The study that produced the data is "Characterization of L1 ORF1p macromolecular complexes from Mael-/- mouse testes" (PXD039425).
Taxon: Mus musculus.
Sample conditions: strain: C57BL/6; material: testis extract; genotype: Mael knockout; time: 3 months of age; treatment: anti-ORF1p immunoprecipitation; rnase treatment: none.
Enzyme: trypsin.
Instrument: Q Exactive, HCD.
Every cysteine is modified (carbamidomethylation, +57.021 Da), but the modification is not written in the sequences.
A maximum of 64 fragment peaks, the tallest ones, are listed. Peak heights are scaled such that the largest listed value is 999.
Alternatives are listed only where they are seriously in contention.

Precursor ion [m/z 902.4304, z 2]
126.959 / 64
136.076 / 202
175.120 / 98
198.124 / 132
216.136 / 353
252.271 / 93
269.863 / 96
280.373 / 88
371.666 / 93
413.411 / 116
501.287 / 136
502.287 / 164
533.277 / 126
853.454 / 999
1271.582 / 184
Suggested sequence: SMSKVSSEDPGPTPQTR
Est. probability: 90%
Modified residues: none
Molecular formula: C73H122N22O29S
Precursor error: -0.3 ppm
Bonds covered: 4 of 16
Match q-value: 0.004
Measured neutral mass: 1802.846 Da
Ions assigned: 175.120 [y1], 501.287 [y4], 853.454 [y8], 1271.582 [y12], 533.277 [b5], 198.124 [internal SK-H2O], 216.136 [internal SK]